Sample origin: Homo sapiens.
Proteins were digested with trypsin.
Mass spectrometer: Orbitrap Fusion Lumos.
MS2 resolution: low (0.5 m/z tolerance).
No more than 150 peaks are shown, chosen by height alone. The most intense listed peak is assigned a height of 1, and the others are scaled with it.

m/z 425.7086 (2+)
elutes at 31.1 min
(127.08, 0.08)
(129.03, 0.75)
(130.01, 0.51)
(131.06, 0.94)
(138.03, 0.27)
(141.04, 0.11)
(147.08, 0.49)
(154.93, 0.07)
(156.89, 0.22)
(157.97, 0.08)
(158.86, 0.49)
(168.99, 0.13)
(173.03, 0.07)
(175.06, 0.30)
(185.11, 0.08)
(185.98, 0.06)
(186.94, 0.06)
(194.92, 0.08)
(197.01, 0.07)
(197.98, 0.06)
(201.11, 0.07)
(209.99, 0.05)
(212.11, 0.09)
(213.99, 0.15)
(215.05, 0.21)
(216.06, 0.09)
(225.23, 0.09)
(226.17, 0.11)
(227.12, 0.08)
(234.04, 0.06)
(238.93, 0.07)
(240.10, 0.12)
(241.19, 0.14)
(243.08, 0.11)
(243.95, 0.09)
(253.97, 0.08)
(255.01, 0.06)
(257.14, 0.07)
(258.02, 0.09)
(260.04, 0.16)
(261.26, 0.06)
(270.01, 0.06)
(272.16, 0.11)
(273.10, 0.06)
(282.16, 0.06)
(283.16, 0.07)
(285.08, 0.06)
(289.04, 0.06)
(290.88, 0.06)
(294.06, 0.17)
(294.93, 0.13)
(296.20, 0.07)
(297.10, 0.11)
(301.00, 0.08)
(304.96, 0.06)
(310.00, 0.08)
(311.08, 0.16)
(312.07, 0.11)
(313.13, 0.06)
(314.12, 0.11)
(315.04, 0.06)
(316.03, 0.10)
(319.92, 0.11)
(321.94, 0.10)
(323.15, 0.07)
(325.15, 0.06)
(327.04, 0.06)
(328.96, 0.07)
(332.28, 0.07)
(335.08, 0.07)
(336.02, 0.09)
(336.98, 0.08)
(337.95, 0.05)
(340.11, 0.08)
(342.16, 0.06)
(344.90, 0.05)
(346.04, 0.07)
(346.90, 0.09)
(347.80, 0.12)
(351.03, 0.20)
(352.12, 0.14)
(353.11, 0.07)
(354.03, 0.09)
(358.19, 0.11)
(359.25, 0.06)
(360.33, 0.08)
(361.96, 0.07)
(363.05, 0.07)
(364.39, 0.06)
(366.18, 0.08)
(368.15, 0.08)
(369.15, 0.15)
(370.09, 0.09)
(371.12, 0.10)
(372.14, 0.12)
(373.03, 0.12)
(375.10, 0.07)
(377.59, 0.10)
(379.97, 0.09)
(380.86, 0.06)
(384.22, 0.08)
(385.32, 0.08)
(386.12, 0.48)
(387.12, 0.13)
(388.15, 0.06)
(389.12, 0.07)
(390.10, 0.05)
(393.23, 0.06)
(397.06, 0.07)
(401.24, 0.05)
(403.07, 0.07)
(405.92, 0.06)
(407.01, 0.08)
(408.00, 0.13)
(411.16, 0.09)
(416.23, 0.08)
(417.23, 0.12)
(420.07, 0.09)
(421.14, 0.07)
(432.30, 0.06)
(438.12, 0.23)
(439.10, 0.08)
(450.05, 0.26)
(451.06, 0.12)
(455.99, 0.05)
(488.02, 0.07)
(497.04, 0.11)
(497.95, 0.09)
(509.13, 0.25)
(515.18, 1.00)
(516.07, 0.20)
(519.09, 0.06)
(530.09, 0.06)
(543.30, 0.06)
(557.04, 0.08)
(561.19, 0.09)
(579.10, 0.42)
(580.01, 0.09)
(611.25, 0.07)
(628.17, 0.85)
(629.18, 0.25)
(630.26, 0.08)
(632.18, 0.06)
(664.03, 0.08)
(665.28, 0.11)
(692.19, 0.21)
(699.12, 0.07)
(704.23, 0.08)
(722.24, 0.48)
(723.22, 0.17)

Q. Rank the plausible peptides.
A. QGGVASGM[+15.9949]K
Reliability: strong, 95%

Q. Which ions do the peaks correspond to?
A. 129.03 y1-H2O, 147.08 y1, 722.24 y8, 509.13 y5, 438.12 y4, 215.05 a3, 351.03 y3, 723.22 y8 isotope, 294.06 y2, 168.99 b2-NH3, 665.28 y7, 243.08 b3, 420.07 y4-H2O, 704.23 b8, 439.10 y4 isotope, 342.16 b4

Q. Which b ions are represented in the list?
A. b3, b4 and b8.